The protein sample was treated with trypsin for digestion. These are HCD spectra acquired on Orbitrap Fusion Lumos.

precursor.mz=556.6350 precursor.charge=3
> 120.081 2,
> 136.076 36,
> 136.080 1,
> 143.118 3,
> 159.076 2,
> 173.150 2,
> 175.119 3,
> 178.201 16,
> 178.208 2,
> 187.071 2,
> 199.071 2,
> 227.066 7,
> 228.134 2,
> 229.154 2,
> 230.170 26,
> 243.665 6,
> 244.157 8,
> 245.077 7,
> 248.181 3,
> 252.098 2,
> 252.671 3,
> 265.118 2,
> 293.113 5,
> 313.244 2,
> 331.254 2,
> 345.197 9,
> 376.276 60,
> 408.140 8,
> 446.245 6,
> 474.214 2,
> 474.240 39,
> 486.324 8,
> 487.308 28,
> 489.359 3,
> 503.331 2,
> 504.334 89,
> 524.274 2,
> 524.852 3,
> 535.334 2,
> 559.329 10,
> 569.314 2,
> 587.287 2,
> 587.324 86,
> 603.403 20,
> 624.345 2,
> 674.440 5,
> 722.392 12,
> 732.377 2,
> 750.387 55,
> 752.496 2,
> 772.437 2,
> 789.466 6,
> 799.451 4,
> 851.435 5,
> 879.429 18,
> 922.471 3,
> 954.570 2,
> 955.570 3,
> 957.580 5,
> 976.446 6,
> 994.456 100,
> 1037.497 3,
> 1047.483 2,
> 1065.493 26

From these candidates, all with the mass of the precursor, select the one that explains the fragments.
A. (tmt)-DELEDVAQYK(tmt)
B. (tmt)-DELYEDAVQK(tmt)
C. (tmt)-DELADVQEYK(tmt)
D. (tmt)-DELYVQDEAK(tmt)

B, i.e. (tmt)-DELYEDAVQK(tmt).

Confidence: near certain, 99%
Labelled peaks: 136.08 = Imm-Y | 159.08 = int DA-28 | 187.07 = int DA | 227.07 = int ED-18 | 228.13 = int VQ | 230.17 = tag ion | 244.16 = y2-17^2 | 245.08 = int ED | 252.67 = y2^2 | 265.12 = int YE-28 | 293.11 = int YE | 345.20 = b1 | 376.28 = y1 | 408.14 = int YED | 446.25 = a2 | 474.24 = b2 | 486.32 = y2-18 | 487.31 = y2-17 | 504.33 = y2 | 559.33 = a3 | 569.31 = b3-18 | 587.32 = b3 | 603.40 = y3 | 674.44 = y4 | 722.39 = a4 | 732.38 = b4-18 | 750.39 = b4 | 772.44 = y5-17 | 789.47 = y5 | 851.44 = a5 | 879.43 = b5 | 976.45 = b6-18 | 994.46 = b6 | 1037.50 = a7 | 1047.48 = b7-18 | 1065.49 = b7